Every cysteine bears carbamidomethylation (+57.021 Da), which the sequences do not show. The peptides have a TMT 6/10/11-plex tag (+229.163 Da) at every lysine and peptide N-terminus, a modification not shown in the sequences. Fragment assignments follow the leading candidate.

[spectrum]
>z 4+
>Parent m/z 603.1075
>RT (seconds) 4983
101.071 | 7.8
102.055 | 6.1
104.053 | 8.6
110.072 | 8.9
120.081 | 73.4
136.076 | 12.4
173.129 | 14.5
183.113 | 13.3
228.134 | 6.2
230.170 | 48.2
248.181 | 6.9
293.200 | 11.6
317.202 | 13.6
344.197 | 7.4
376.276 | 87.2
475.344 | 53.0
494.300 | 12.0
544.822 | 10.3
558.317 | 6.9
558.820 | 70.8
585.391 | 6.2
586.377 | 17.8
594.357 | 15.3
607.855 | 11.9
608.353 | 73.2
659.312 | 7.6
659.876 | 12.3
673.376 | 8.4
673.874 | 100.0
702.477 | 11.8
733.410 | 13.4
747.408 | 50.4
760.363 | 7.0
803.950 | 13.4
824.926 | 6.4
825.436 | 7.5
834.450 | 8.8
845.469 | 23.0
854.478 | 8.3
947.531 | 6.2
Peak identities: immonium Q at 101.071, immonium E at 102.055, immonium M at 104.053, immonium F at 120.081, internal VQ at 228.134, whole tag at 230.170, b1 at 317.202, y1 at 376.276, y2 at 475.344, b5++ at 494.300, b6++ at 558.820, y3-H2O at 585.391, y3-NH3 at 586.377, b7++ at 608.353, b8++ at 673.874, y4 at 702.477, b9++ at 747.408, b10++ at 803.950, b11-H2O++ at 845.469, b11++ at 854.478
Likeliest peptide: SPSKEEVMFLTVQVK
ID confidence: 99%
Also possible: none in contention
Mods: only the fixed ones | Calculated mass: 2408.3958 Da | Precursor mass error: +2.1 ppm | Explained intensity: 78% | Precursor neutral mass: 2408.401 Da

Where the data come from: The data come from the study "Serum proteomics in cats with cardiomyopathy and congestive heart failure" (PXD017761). Organism(s): Felis catus. Conditions of this sample: material: serum. Enzyme used for proteolysis: trypsin. Spectrometer: Q Exactive.